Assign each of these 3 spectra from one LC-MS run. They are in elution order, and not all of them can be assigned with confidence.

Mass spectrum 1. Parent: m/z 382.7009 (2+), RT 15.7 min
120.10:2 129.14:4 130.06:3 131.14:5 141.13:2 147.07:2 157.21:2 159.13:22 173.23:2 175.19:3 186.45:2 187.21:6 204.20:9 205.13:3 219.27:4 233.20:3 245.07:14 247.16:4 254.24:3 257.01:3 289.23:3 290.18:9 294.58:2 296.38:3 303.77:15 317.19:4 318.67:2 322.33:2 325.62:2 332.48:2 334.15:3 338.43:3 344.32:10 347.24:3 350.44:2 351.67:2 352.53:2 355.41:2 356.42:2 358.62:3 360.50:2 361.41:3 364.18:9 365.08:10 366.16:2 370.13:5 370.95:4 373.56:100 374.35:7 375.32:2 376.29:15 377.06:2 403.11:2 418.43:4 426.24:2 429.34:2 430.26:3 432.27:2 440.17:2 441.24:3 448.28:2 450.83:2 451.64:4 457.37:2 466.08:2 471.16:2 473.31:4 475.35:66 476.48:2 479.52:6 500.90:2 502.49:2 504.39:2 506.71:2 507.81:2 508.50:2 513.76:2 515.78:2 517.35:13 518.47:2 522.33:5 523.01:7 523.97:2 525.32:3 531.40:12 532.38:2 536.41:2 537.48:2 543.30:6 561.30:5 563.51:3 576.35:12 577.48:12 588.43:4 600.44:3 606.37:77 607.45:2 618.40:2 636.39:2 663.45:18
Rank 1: TGMGTLGK
Confidence: very strong, 98%
Not ruled out: none
Precursor error: -3.4 ppm
Peak annotations: y1-18 at 129.14; a2 at 131.14; b2-18 at 141.13; y1 at 147.07; b2 at 159.13; y2 at 204.20; b3 at 290.18; y6^2 at 303.77; y3 at 317.19; b4 at 347.24; parent-18^2 at 373.56; b5-18 at 430.26; y5-18 at 457.37; y5 at 475.35; y5 iso1 at 476.48; b6-18 at 543.30; b6 at 561.30; y6 at 606.37; y6 iso1 at 607.45; y7 at 663.45

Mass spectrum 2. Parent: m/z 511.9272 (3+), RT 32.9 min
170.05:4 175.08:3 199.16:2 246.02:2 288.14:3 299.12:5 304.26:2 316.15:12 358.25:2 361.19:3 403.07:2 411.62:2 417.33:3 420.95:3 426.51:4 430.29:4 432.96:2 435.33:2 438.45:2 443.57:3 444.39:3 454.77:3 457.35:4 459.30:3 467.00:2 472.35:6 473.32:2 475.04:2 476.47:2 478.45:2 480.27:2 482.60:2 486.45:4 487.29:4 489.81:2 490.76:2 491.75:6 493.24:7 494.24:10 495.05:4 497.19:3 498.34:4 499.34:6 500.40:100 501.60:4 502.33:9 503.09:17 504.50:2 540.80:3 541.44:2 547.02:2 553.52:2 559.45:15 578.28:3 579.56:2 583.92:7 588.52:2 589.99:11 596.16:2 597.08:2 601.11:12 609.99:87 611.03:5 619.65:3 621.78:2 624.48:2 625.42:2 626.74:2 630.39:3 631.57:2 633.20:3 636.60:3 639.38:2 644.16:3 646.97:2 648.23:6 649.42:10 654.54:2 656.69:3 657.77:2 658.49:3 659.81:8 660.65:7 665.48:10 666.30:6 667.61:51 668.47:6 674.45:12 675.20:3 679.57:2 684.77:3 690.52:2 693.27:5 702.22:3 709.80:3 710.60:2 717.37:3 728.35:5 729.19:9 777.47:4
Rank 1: WETSGNPIYKNPK
Confidence: strong, 95%
Not ruled out: none
Precursor error: -1.7 ppm
Peak annotations: b2 at 316.15; y10^2 at 559.45; y11-18^2 at 601.11; y11^2 at 609.99; y5 at 649.42; y12-18^2 at 665.48; y12^2 at 674.45

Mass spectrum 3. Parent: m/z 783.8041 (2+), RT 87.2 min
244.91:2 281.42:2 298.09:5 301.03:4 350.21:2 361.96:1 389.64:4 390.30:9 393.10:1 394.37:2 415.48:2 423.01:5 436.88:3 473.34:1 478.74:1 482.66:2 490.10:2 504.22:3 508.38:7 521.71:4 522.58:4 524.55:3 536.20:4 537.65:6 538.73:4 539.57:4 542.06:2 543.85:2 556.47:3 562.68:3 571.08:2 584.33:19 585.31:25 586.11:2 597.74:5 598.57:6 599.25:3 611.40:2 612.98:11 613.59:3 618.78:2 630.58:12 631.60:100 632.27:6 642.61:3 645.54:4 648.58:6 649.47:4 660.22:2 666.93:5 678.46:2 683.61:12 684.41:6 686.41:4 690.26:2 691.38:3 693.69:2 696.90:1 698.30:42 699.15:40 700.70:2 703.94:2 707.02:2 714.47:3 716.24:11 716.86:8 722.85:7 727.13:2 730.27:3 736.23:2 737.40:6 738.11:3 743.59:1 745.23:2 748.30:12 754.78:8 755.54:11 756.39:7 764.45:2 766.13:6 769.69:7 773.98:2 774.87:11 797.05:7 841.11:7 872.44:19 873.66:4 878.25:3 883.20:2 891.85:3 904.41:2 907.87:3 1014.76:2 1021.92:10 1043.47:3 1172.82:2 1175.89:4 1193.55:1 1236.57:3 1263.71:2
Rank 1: unknown

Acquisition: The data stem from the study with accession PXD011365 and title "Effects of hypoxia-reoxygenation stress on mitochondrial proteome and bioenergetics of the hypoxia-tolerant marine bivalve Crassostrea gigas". Organism(s): Magallana gigas. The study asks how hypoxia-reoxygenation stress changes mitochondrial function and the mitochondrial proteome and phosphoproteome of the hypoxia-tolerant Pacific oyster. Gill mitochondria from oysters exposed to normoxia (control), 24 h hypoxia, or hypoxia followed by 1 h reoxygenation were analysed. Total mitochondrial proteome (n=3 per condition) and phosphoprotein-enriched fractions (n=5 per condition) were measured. Sample details: material: gill mitochondria. For digestion, trypsin was used. The fragmentation method was CID. Low-resolution MS/MS; allow 0.5 m/z on fragment masses.